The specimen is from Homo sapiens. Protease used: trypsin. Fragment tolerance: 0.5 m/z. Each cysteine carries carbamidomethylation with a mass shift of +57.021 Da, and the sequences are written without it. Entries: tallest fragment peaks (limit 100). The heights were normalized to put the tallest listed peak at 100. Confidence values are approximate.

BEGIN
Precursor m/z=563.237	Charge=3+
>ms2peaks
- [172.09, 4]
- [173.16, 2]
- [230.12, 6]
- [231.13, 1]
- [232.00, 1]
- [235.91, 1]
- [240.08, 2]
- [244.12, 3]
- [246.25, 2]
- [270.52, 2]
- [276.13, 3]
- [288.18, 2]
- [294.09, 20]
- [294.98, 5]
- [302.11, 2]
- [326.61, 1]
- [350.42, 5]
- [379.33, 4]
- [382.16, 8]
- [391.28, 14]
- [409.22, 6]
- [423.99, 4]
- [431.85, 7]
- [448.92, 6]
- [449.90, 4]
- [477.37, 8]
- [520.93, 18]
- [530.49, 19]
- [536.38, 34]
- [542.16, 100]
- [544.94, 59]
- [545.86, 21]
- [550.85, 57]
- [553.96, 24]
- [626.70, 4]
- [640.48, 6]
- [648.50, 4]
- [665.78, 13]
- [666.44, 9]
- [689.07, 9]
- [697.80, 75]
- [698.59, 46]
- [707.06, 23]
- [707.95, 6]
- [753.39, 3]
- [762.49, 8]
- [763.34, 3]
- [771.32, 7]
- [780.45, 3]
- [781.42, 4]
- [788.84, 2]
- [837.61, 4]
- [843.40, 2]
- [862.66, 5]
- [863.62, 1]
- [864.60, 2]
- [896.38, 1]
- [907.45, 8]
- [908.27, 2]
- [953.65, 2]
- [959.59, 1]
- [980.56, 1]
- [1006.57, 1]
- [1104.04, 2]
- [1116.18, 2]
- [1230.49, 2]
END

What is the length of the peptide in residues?
Its length is 13 residues.

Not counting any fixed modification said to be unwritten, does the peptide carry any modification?
Yes, the peptide carries oxidation on M1 and oxidation on M12.

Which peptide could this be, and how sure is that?
M[Oxidation]QCEVKDEKDDM[Oxidation]K (confidence 0.99)

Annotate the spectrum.
294.09 [y2], 382.16 [y6-H2O++], 391.28 [y6++ or y3-H2O], 409.22 [y3], 448.92 [y7++], 626.70 [y10++], 640.48 [b10++], 689.07 [b11-H2O++], 697.80 [b11++], 707.06 [y11++], 762.49 [b12-H2O++ or y12-NH3++], 781.42 [y6], 896.38 [y7], 907.45 [b7], 908.27 [b7 M+1]

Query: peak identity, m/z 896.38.
The peak at m/z 896.38 is assigned to y7, which represents the last 7 residues (DEKDDMK), charge 1+.